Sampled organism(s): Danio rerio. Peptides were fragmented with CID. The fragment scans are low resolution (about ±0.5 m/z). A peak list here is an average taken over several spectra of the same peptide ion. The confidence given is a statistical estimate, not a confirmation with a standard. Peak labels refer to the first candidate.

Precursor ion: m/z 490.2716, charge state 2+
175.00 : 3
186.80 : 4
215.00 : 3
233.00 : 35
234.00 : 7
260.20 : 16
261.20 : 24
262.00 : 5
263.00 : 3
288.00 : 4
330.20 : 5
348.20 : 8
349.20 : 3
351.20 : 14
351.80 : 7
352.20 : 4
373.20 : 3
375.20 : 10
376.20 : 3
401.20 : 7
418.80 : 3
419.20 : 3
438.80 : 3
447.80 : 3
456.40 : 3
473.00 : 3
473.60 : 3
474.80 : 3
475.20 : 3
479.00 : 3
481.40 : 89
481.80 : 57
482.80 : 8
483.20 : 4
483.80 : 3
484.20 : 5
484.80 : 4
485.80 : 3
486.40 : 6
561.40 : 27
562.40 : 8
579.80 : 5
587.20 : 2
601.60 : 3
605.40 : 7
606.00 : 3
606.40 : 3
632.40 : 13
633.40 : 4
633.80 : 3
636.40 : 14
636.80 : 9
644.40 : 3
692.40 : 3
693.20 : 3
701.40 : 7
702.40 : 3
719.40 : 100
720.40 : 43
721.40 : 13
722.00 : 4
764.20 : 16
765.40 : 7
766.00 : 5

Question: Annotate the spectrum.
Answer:
375.20,y3+
561.40,y4+
632.40,y5+
719.40,y6+
261.20,b2+
348.20,b3+
419.20,b4+
605.40,b5+
692.40,b6+
701.40,y6-H2O+
351.20,y6-H2O++
330.20,b3-H2O+
401.20,b4-H2O+
481.40,parent-H2O++
376.20,y3+ 13C
562.40,y4+ 13C
633.40,y5+ 13C
720.40,y6+ 13C

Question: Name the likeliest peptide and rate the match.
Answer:
  FLSAWSIR [99%]

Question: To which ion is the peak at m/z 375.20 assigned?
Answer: m/z 375.20 is y3+: the last 3 residues (SIR), charge 1+.

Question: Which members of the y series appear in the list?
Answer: y3, y4, y5 and y6.

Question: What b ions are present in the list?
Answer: b2, b3, b4, b5 and b6.